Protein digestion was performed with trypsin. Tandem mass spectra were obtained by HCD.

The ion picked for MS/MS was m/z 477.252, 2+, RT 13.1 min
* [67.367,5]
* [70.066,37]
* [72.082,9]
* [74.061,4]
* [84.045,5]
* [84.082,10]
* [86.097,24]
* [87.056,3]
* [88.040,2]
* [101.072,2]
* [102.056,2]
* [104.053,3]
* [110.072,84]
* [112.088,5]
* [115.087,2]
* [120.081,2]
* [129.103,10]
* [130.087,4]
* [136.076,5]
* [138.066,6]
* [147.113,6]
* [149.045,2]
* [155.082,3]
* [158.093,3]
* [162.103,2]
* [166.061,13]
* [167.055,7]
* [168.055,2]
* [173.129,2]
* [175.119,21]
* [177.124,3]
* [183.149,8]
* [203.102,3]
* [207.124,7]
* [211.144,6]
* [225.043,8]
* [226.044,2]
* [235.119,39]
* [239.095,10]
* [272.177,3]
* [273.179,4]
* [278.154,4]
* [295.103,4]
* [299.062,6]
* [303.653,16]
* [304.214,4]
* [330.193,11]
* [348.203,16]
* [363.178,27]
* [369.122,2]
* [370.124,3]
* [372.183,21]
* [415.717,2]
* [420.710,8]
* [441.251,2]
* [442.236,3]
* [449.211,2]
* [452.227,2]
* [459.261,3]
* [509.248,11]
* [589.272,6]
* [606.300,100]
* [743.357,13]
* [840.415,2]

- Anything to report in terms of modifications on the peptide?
  No, none.

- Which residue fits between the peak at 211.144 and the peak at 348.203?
  Here the gap is 137.059, a match for histidine (H) with its residue mass of 137.059.

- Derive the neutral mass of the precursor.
  M = (m/z − 1.00728) × 2 = 952.489 Da.

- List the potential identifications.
  1. LPHPGYNR: 99%

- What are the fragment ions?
    175.119 y1
  452.227 y3
  509.248 y4
  606.300 y5
  303.653 y5^2
  743.357 y6
  372.183 y6^2
  840.415 y7
  420.710 y7^2
  211.144 b2
  348.203 b3
  158.093 y1-NH3
  589.272 y5-NH3
  330.193 b3-H2O
  183.149 a2
  155.082 internal-PG
  207.124 internal-PH-CO
  235.119 internal-PH
  70.066 immonium P
  86.097 immonium L/I
  87.056 immonium N
  110.072 immonium H
  112.088 immonium R-NH3
  136.076 immonium Y

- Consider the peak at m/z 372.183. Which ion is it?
  The peak at m/z 372.183 comes from y6^2, that is, the last 6 residues (HPGYNR), charge 2+.

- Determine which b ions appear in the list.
  b2 and b3.